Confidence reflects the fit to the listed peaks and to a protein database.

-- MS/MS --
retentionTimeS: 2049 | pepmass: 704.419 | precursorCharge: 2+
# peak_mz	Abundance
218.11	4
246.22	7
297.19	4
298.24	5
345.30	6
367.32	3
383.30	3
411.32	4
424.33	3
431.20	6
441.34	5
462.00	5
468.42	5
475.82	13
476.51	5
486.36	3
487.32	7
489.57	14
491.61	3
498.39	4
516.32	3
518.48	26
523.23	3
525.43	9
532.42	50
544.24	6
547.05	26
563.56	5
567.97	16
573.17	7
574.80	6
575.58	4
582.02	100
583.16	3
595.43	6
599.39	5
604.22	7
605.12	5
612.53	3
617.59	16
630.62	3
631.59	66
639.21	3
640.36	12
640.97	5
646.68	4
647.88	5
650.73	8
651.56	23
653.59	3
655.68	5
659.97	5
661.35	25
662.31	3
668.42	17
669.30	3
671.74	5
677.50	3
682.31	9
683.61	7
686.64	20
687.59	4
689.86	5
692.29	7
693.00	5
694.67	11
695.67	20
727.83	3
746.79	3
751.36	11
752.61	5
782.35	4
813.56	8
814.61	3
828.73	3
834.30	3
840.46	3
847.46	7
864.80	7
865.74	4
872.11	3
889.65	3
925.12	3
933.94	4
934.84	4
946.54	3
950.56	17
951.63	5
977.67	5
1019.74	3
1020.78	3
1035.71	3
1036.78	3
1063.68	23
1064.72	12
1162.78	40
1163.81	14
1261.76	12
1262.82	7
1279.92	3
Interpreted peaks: 246.22 (y(2) +VK); 345.30 (y(3) +V); 595.43 (y(5) +HI); 977.67 (y(8) +IIR); 489.57 (y(8)^2); 547.05 (y(9)^2 +D); 431.20 (b(4)); 544.24 (b(5) +I); 813.56 (b(7) +IR); 950.56 (b(8) +H); 475.82 (b(8)^2); 1063.68 (b(9) +I); 532.42 (b(9)^2); 1162.78 (b(10) +V); 582.02 (b(10)^2); 1261.76 (b(11) +V); 631.59 (b(11)^2); 441.34 (y(4)-NH3); 298.24 (b(3)-H2O); 516.32 (a(5)); 695.67 (precursor-H2O^2); 814.61 (b(7)+i); 951.63 (b(8)+i); 1064.72 (b(9)+i); 1163.81 (b(10)+i); 1262.82 (b(11)+i)
Putative peptide: ISDDIIRHIVVK
Confidence in the match: near certain, 99%
Matched intensity: 51% | Bonds covered: 8 of 11 | Source protein: Small ribosomal subunit protein bS6 (rpsF, P21468) | Species: Bacillus subtilis | Precursor neutral mass: 1406.823 Da

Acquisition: The material is from Bacillus subtilis subsp. subtilis str. 168. Sample details: strain: 168 trp+; material: cells (intracellular proteins); extract: Lys-C digest; method: LTQ Orbitrap Elite, CID. Fragmentation was carried out by CID. Fragment m/z values are accurate only to about 0.5.